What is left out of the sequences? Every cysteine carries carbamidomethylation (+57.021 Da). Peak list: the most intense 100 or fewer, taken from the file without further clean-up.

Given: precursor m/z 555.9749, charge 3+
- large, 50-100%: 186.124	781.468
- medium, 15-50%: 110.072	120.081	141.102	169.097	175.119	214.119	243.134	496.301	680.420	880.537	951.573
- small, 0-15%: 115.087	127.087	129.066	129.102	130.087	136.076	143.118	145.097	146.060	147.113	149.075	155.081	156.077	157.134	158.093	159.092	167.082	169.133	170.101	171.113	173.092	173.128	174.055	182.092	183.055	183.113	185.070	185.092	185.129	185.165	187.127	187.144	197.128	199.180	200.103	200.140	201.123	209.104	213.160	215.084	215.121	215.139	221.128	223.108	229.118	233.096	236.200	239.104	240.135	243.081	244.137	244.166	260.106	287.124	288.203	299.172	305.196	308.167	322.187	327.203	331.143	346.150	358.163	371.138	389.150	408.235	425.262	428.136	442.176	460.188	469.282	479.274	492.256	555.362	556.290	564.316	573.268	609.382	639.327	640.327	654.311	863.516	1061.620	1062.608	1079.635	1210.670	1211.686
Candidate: NVIEMQAVTALAHLR
P(correct): 99%
Lower-ranked matches: n/a
Modifications: none; Chemical formula: C72H124N22O21S; Theoretical neutral mass: 1664.9032 Da; Precursor error: -0.2 ppm; Matched intensity: 71%; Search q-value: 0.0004; Residues the ladder does not order: N1-V2
Peaks accounted for:
110.072	imm H
143.118	int AV-CO
145.097	int TA-CO
155.081	int TA-H2O
157.134	int AL-CO
158.093	y1-NH3+
171.113	int AV
173.092	int TA
173.128	int VT-CO
175.119	y1+
183.113	int VT-H2O
185.129	int AL
185.165	int VI-CO
186.124	a2+
187.127	a2+ 13C
200.103	int QA
201.123	int VT
209.104	int AH
213.160	int VI
214.119	b2+
215.121	b2+ 13C
215.139	int IE-CO
243.134	int IE
244.137	int IE 13C
260.106	int MQ
288.203	y2+
299.172	int QAV
305.196	y5++
322.187	int LAH
327.203	b3+
331.143	int MQA
371.138	int EMQ-H2O
389.150	int EMQ
408.235	y3-NH3+
425.262	y3+
460.188	int EMQA
479.274	y4-NH3+
496.301	y4+
609.382	y5+
680.420	y6+
781.468	y7+
863.516	y8-NH3+
880.537	y8+
951.573	y9+
1061.620	y10-H2O+
1062.608	y10-NH3+
1079.635	y10+
1210.670	y11+

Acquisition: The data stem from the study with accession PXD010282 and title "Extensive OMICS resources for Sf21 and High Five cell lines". Species in the dataset: Spodoptera frugiperda and Trichoplusia ni. Proteolysis: trypsin. These are deconvoluted peaks, so an ion of higher charge, the precursor included, can appear at its 1+ m/z.